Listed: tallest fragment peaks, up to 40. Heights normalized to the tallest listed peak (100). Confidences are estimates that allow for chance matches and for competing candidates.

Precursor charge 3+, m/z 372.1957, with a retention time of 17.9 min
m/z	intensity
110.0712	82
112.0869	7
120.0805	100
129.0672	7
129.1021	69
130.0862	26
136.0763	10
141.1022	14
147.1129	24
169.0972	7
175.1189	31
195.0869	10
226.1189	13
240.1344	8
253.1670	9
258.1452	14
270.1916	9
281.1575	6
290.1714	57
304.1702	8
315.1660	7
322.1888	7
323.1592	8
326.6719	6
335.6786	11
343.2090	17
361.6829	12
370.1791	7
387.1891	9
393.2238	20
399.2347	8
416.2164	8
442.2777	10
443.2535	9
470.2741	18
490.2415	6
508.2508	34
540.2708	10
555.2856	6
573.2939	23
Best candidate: LREAHDAFR, almost certain
Mods: none
Theoretical neutral mass: 1113.5679 Da
Mass error: -2.4 ppm
Measured neutral mass: 1113.565 Da
Order not fixed by the main ion series: L1-R2
Interpreted peaks: 110.0712 H immonium, 112.0869 R-NH3 immonium, 120.0805 F immonium, 175.1189 y1, 253.1670 b2-NH3, 270.1916 b2, 304.1702 b5++, 322.1888 y2, 323.1592 y5++, 361.6829 b6++, 393.2238 y3, 399.2347 b3, 442.2777 a4, 470.2741 b4, 490.2415 y4-H2O, 508.2508 y4

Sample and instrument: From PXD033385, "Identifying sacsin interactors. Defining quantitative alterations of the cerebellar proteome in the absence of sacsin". The study's record names Homo sapiens and Mus musculus. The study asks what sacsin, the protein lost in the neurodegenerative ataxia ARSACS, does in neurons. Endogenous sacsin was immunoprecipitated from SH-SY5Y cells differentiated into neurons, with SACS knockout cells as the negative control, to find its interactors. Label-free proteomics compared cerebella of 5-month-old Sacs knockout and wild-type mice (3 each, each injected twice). Conditions of this sample: strain: C57BL/6; material: cerebellum; genotype: wild type; extract: whole tissue lysate (8 M urea); method: Orbitrap Exploris 480. Enzyme: trypsin. Fragmentation mode: HCD.